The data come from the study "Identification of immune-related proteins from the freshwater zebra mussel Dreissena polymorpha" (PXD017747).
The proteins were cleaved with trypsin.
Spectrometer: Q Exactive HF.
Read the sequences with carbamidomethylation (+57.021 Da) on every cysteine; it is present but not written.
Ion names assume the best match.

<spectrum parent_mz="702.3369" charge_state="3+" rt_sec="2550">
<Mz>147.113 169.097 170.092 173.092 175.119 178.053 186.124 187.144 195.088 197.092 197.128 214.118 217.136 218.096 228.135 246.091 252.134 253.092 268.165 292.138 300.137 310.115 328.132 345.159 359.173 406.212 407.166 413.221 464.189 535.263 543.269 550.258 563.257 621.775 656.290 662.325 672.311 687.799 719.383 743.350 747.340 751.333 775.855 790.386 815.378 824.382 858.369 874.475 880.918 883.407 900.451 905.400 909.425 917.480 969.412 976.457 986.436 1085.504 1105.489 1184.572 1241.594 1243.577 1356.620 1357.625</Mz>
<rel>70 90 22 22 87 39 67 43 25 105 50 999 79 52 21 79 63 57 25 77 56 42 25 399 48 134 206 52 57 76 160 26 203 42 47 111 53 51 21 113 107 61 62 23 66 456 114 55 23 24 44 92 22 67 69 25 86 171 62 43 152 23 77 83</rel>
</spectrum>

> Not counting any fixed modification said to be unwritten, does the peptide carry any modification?
No reportable modification.

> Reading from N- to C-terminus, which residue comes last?
Lysine, written K.

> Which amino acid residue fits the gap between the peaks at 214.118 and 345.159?
The spacing of 131.041 matches methionine (M), whose residue mass is 131.040.

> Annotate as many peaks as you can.
m/z 147.11: y1+
m/z 406.21: y3+
m/z 543.27: y4+
m/z 672.31: y5+
m/z 743.35: y6+
m/z 858.37: y7+
m/z 986.44: y8+
m/z 1085.50: y9+
m/z 1184.57: y10+
m/z 1241.59: y11+
m/z 1356.62: y12+
m/z 747.34: y13++
m/z 775.86: y14++
m/z 824.38: y15++
m/z 880.92: y16++
m/z 214.12: b2+
m/z 345.16: b3+
m/z 969.41: y8-NH3+
m/z 815.38: y15-H2O++
m/z 197.09: b2-NH3+
m/z 328.13: b3-NH3+
m/z 186.12: a2+
m/z 195.09: int(GH)
m/z 218.10: int(NM-CO)
m/z 228.14: int(VQ)
m/z 246.09: int(NM)
m/z 253.09: int(HD)
m/z 268.17: int(IPG)
m/z 292.14: int(PGH)
m/z 310.12: int(GHD)
m/z 359.17: int(NMI)
m/z 407.17: int(PGHD)
m/z 464.19: int(PGHDG)
m/z 563.26: int(PGHDGV)
m/z 1357.63: y12+ isotope

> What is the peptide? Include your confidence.
VNMIPGHDGVVQDAEHCVK
Confidence: almost certain

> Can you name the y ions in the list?
y1, y3, y4, y5, y6, y7, y8, y9, y10, y11, y12, y13, y14, y15 and y16.

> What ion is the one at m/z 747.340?
The ion y13++ accounts for m/z 747.340: the last 13 residues (HDGVVQDAEHCVK), charge 2+.

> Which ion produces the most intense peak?
The ion b2+ accounts for m/z 214.118: the first 2 residues (VN), charge 1+.